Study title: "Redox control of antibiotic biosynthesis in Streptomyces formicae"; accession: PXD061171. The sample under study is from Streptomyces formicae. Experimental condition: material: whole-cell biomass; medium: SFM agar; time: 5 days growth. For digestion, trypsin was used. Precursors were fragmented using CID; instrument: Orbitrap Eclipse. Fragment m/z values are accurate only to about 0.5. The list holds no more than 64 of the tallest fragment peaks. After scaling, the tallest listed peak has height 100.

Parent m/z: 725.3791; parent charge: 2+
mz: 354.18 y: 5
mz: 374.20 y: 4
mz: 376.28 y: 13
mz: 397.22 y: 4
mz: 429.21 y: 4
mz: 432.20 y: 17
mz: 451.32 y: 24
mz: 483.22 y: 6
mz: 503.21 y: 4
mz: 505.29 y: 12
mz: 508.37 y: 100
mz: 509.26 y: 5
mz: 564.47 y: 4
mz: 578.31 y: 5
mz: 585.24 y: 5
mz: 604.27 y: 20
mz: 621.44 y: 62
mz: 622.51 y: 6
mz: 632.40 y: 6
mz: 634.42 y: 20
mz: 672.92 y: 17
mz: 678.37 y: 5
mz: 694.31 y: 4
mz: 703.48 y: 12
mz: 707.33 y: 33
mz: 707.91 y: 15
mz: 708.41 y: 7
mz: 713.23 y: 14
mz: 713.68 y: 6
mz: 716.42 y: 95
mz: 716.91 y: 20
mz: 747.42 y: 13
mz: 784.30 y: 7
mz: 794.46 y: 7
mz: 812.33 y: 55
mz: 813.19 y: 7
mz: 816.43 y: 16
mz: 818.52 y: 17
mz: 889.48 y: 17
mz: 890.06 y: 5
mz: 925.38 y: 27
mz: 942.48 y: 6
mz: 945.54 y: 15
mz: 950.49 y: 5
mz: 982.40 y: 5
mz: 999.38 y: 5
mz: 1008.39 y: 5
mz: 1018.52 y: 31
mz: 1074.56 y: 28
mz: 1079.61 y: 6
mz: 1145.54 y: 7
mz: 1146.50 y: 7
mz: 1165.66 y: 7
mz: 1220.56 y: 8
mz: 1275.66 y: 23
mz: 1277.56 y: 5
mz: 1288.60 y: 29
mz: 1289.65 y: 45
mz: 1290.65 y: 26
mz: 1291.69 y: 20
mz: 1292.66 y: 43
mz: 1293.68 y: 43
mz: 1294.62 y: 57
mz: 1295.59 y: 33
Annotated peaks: 376.28 (b1), 432.20 (y3), 505.29 (b2), 632.40 (y5), 634.42 (b3), 703.48 (y6), 716.42 (prec-H2O++), 747.42 (b4), 816.43 (y7), 818.52 (b5), 889.48 (b6), 945.54 (y8), 1018.52 (b7), 1074.56 (y9), 1146.50 (b8), 1275.66 (b9)
Candidate: [TMTpro]-AEELAAEQER
Probability correct: 0.99
Mods: a TMTpro tag on the N-terminus; Calculated monoisotopic mass: 1448.7432 Da; Precursor error: +0.3 ppm; Share of listed intensity explained: 29%; Cleavages seen: 9 of 9; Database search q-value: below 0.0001; Protein's organism: Streptomyces formicae; Precursor neutral mass: 1448.744 Da; Residues the ladder does not order: none